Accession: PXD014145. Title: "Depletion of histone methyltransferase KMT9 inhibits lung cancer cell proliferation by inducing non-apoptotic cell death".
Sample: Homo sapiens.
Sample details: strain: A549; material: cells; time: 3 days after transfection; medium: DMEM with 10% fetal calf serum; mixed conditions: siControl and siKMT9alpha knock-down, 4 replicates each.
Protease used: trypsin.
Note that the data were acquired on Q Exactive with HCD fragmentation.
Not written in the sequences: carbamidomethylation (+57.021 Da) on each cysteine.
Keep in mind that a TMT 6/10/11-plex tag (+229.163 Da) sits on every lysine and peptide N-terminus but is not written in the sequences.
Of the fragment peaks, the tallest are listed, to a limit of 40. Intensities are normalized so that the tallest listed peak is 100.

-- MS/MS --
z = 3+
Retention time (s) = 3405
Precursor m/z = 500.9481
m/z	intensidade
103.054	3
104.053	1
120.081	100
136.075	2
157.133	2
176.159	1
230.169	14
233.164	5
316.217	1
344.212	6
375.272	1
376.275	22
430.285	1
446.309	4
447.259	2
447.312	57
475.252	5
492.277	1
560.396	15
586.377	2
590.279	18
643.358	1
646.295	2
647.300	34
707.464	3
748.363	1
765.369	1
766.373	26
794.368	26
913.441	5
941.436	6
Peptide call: NMDGFFIAK (prob. 99%)
Mods: only the fixed ones
Monoisotopic mass: 1499.8212 Da
Backbone bonds with an ion: 8 of 8
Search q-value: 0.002
Protein match: 28S rRNA (cytosine(4447)-C(5))-methyltransferase (NOP2, P46087)
Protein's organism: Homo sapiens
Fragment ions: imm. F at 120.08, y2 at 447.31, b4 at 647.30, b5 at 794.37, a5 at 766.37, y1 at 376.28, b3 at 590.28, y3 at 560.40, cleaved tag at 230.17, b6 at 941.44, b1 at 344.21, a6 at 913.44, b2 at 475.25, y4 at 707.46, a2 at 447.26, a1 at 316.22, imm. M at 104.05, y2-NH3 at 430.29